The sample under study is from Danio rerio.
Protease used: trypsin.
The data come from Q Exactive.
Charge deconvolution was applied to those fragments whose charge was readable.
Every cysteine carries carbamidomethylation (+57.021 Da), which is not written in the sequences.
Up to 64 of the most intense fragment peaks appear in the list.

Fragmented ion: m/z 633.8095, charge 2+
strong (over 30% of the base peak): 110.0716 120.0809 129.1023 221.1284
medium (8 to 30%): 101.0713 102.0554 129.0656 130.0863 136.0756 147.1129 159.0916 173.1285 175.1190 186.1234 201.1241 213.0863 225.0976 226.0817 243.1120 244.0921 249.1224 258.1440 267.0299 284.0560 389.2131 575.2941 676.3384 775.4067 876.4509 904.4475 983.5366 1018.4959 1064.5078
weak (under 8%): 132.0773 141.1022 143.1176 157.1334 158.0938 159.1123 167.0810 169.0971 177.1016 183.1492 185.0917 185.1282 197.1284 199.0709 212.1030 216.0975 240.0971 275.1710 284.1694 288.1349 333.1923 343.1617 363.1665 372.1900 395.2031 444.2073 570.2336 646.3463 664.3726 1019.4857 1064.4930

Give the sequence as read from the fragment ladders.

For the precursor at m/z 633.8095 in charge state 2+, the neutral mass is 1265.604 Da.

The y ladder begins at 19.018 (water plus a proton) and is read from the C-terminus:
y1 147.1129: +128.0951 = K
y2 275.1710: +128.0581 = Q
y3 389.2131: +114.0421 = N
y4 575.2941: +186.0810 = W
y5 676.3384: +101.0443 = T
y6 775.4067: +99.0683 = V
y7 904.4475: +129.0408 = E
y8 1018.4959: +114.0484 = N
What is left from the last y ion to MH+: 248.12 = tentatively F + T, order unknown

b fragments, read from the N-terminus, starting with one proton (1.007):
b2 249.1224: +248.1151 = tentatively F + T, order unknown
b3 363.1665: +114.0441 = N

Combined: <gap 248.1151>NEVTWNQK. These steps give only the mass of each gap.

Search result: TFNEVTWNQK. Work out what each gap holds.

TF accounts for the 248.1151 gap (calc. 248.116).
The whole peptide comes to 1265.604 Da, against 1265.604 measured.

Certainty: 99%
Ion assignments: 147.1129: y1, 275.1710: y2, 389.2131: y3, 575.2941: y4, 676.3384: y5, 775.4067: y6, 904.4475: y7, 1018.4959: y8, 249.1224: b2, 363.1665: b3, 129.1023: y1-18, 130.0863: y1-17, 258.1440: y2-17, 372.1900: y3-17, 221.1284: a2, 173.1285: internal-VT-28, 201.1241: internal-VT, 216.0975: internal-NE-28, 226.0817: internal-NE-18, 244.0921: internal-NE, 288.1349: internal-TW, 343.1617: internal-NEV, 444.2073: internal-NEVT, 101.0713: imm(Q), 102.0554: imm(E), 120.0809: imm(F), 159.0916: imm(W)